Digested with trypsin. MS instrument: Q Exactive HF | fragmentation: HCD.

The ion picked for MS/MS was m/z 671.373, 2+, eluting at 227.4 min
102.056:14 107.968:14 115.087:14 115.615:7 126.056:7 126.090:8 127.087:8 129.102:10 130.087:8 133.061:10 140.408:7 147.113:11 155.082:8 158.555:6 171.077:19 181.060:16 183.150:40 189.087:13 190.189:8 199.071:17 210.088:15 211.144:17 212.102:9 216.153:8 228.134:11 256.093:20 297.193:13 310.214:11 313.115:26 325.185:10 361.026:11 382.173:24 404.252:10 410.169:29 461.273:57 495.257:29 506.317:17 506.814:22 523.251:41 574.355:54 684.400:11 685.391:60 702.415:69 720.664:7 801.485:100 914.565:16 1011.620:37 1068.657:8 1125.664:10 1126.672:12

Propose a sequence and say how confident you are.
ESGGPLVQLGGSLK (0.99)

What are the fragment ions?
147.11 is y1, 404.25 is y4, 461.27 is y5, 574.36 is y6, 702.42 is y7, 801.49 is y8, 914.57 is y9, 1011.62 is y10, 506.32 is y10²⁺, 1125.66 is y12, 129.10 is y1-H2O, 130.09 is y1-NH3, 684.40 is y7-H2O, 685.39 is y7-NH3, 199.07 is b2-H2O, 256.09 is b3-H2O, 313.12 is b4-H2O, 410.17 is b5-H2O, 523.25 is b6-H2O, 102.06 is a1, 189.09 is a2, 127.09 is GP-CO internal, 155.08 is GP internal, 183.15 is PL-CO internal, 211.14 is PL internal, 212.10 is GGP internal, 228.13 is VQ internal, 310.21 is PLV internal, 325.19 is GGPL internal, 1126.67 is y12 M+1